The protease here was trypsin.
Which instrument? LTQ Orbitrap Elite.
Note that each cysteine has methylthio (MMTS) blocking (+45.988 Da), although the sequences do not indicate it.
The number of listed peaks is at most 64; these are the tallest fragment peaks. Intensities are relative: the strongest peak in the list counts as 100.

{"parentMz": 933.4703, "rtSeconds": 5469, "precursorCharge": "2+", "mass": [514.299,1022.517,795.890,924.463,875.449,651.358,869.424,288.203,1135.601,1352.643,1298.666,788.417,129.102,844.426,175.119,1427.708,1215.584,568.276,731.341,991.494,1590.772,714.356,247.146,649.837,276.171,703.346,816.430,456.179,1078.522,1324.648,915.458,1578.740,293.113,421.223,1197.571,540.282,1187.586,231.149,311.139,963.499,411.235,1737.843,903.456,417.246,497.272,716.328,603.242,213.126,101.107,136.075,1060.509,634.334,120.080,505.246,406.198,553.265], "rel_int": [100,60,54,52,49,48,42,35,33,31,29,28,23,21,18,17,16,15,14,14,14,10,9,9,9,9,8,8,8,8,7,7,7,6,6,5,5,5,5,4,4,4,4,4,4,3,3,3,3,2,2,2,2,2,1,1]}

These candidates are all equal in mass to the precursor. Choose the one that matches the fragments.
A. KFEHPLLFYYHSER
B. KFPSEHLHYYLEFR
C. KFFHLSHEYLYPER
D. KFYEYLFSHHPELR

D
Matching the b and y ions to the spectrum gives 7 for A, 6 for B, 6 for C and 26 for D.

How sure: 0.99
Annotated peaks:
514.299	y4
1022.517	y8
795.890	y12(2+)
924.463	parent-H2O(2+)
875.449	y7
651.358	y5
869.424	y13(2+)
288.203	y2
1135.601	y9
1352.643	b10
1298.666	y10
788.417	y6
844.426	b6
175.119	y1
1427.708	y11
1215.584	b9
568.276	b4
731.341	b5
991.494	b7
1590.772	y12
714.356	y11(2+)
649.837	y10(2+)
276.171	b2
703.346	a5
816.430	a6
456.179	internal YEY
1078.522	b8
1324.648	a10
1578.740	b12
293.113	internal YE
421.223	b3-H2O
1197.571	b9-H2O
540.282	a4
1187.586	a9
311.139	internal FY
963.499	a7
411.235	a3
1737.843	y13
417.246	y3
497.272	y4-NH3
603.242	internal FYEY
101.107	a1
136.075	immonium Y
1060.509	b8-H2O
634.334	y5-NH3
120.080	immonium F
406.198	internal EYL
553.265	internal EYLF